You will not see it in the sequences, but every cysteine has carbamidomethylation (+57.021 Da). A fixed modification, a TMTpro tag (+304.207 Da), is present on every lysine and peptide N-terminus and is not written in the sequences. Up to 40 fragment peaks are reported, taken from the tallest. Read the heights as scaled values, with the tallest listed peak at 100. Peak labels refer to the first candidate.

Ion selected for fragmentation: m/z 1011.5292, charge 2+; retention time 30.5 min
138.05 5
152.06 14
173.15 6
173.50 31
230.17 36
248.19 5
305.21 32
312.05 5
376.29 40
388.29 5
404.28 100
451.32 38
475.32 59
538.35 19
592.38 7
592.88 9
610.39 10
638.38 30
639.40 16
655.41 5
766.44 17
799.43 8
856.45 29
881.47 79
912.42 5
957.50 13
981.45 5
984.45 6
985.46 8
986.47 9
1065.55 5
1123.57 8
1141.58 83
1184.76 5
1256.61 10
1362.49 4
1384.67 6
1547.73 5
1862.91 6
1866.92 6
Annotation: tag ion (305.21), a1 (376.29), b1 (404.28), y1 (451.32), b2 (475.32), y2 (538.35), a3 (610.39), b3 (638.38), y3 (639.40), b4 (766.44), y4 (799.43), y5 (856.45), b5 (881.47), y6 (957.50), b7 (1065.55), y8-18 (1123.57), y8 (1141.58), y9 (1256.61), y10 (1384.67), y11 (1547.73)
Sequence: VAYQDPSTGCTSK (very high)
Mods: only the fixed ones
Calculated monoisotopic mass: 2021.0385 Da
Matched intensity: 77%
Backbone bonds with an ion: 11 of 12
Protein's organism: Rattus norvegicus
Precursor neutral mass: 2021.044 Da
Residues the ladder does not order: P6-S7

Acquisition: Sample species: Rattus norvegicus. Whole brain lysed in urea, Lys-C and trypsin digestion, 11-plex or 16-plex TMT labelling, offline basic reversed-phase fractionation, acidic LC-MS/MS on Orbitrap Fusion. The sample: material: whole brain. The enzyme used for digestion was trypsin. MS/MS on Orbitrap Fusion, fragmentation by HCD.